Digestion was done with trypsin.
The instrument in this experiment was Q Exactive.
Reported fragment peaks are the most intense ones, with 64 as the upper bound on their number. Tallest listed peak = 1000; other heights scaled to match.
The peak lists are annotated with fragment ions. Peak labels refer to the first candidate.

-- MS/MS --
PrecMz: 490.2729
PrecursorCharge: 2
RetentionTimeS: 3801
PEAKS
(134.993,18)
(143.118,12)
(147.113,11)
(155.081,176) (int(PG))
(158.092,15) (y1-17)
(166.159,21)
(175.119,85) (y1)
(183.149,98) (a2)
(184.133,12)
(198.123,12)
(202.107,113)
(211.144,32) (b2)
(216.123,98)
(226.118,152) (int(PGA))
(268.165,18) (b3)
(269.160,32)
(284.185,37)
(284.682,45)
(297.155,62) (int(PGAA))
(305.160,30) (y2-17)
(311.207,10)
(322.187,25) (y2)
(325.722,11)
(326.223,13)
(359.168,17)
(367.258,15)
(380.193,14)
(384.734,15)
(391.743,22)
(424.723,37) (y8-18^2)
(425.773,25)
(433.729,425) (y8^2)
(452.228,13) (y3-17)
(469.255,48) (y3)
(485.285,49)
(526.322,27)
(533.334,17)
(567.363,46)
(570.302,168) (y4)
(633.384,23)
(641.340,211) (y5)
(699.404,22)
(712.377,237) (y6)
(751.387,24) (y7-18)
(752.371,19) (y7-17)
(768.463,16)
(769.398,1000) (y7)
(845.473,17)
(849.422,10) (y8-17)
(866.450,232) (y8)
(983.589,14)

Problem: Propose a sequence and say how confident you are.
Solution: LPGAATFFR
Match confidence: secure

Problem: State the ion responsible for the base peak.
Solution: m/z 769.398 represents y7, namely the last 7 residues (GAATFFR), charge 1+.

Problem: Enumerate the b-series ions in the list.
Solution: b2 and b3.

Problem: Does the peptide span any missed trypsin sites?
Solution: Zero.

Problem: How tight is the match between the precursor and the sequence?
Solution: With a calculated m/z of 490.2716, the error comes to +2.6 ppm.